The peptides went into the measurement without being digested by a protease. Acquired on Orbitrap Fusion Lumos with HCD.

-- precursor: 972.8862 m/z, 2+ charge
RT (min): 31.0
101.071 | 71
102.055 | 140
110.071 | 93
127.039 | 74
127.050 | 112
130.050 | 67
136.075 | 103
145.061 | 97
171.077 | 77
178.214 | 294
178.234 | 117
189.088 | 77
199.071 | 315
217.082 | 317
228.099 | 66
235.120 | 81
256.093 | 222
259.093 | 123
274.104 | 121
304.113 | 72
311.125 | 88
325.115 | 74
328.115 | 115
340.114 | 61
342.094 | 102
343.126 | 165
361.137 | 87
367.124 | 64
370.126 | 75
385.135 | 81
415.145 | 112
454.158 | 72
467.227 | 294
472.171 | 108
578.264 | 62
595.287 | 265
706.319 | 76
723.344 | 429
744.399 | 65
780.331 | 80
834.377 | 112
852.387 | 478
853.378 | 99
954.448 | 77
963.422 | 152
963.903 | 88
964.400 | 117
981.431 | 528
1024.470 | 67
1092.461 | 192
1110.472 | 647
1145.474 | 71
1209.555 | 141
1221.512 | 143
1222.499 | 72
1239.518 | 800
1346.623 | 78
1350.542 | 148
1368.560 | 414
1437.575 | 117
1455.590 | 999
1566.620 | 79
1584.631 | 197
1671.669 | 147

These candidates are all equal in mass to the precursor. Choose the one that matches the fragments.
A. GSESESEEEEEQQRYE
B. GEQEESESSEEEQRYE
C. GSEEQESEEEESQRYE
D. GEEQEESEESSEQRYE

Select A (GSESESEEEEEQQRYE). Count the b and y ions that match: 15 for A, 4 for B, 6 for C and 3 for D.

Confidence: 0.99
Matched peaks: y11 = 1455.590; y9 = 1239.518; y8 = 1110.472; y7 = 981.431; y6 = 852.387; y5 = 723.344; y10 = 1368.560; internal SE = 217.082; internal SE-H2O = 199.071; y3 = 467.227; y4 = 595.287; b3-H2O = 256.093; y12 = 1584.631; y8-H2O = 1092.461; b4-H2O = 343.126; y7-H2O = 963.422; y10-H2O = 1350.542; y13 = 1671.669; y9-H2O = 1221.512; imm. E = 102.055; internal EE = 259.093; b3 = 274.104; y7-NH3 = 964.400; y11-H2O = 1437.575; y6-H2O = 834.377; b2-H2O = 127.050; b5-H2O = 472.171; imm. Y = 136.075; b2 = 145.061; y2 = 311.125; b4 = 361.137; y12-H2O = 1566.620; internal SE-CO = 189.088; y5-NH3 = 706.319; internal SES = 304.113; y9-NH3 = 1222.499; imm. Q = 101.071; y1-H2O = 130.050; y4-NH3 = 578.264